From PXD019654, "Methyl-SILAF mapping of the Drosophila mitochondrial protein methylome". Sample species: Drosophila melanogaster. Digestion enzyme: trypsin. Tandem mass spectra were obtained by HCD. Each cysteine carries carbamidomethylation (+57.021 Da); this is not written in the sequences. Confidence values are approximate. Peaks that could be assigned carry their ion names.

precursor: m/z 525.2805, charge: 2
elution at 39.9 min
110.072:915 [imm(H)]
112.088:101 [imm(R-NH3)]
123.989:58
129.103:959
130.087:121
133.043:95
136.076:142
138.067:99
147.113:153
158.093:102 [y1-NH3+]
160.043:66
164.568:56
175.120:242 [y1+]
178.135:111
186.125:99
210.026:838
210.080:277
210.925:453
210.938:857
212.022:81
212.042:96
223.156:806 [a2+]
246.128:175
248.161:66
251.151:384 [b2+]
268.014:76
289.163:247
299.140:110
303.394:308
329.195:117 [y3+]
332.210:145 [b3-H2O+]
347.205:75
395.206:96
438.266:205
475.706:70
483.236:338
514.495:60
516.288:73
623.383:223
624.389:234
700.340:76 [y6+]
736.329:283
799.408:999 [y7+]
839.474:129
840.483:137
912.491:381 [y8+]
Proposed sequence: HIVQNEGPR
Estimated confidence: very high
Theoretical neutral mass: 1048.5414 Da
Intensity explained: 36%
Cleavages seen: 5 of 8
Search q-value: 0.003
From protein: Mitochondrial carrier protein Rim2 (Rim2, Q9VQ37)
Location: 117-125
Protein's organism: Drosophila melanogaster
Neutral mass: 1048.546 Da
Residues whose order the peaks leave open: Q4-E6, G7-P8